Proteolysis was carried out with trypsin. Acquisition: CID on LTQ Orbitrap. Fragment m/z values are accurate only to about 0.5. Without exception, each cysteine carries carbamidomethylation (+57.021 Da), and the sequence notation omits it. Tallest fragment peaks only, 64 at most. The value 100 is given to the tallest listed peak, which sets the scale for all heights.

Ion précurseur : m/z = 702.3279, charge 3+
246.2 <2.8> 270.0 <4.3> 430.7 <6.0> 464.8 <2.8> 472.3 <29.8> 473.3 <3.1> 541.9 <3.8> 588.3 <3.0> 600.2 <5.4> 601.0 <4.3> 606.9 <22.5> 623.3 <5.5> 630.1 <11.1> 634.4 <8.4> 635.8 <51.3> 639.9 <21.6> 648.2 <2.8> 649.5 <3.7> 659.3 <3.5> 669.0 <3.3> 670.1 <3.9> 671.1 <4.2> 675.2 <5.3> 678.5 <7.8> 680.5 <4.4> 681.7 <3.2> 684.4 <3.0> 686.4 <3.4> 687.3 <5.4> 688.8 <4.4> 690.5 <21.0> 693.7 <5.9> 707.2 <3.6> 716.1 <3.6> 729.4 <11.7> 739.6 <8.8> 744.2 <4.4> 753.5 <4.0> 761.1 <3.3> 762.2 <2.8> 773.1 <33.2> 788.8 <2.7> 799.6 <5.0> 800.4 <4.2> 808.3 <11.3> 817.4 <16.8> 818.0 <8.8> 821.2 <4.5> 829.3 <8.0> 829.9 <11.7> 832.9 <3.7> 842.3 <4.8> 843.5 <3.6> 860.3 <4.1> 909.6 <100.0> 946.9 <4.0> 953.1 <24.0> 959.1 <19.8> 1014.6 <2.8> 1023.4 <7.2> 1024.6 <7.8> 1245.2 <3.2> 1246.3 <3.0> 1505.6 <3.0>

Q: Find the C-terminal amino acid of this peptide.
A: Arginine, symbol R.

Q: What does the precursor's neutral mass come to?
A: 2103.962 Da; that is (m/z − 1.00728) times 3.

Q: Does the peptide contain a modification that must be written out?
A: No reportable modification.

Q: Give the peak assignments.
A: 246.2 y2+ +AR | 472.3 y4+ +PE | 729.4 y6+ +EQ | 1023.4 y8+ +YM | 630.1 y10++ +HV | 687.3 y11++ +N | 716.1 y12++ +G | 773.1 y13++ +N | 909.6 y15++ +CI | 606.9 y15+++ | 959.1 y16++ +V | 639.9 y16+++ | 675.2 b6+ | 541.9 b10++ | 623.3 b11++ +Y | 688.8 b12++ +M | 1505.6 b13+ +E | 753.5 b13++ | 817.4 b14++ +Q | 808.3 b14-H2O++ | 829.3 y14++ or b8-NH3+ | 473.3 y4+ isotope

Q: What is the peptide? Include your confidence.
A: STVCINGNHVYMEQPEAR - fairly confident, 90%

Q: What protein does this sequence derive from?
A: Rab11 family-interacting protein 1 (Rab11fip1, Q9D620), residues 316 to 333.

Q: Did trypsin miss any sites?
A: Count: 0.

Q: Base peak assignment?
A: m/z 909.6 is labelled y15++, which refers to the last 15 residues (CINGNHVYMEQPEAR), charge 2+.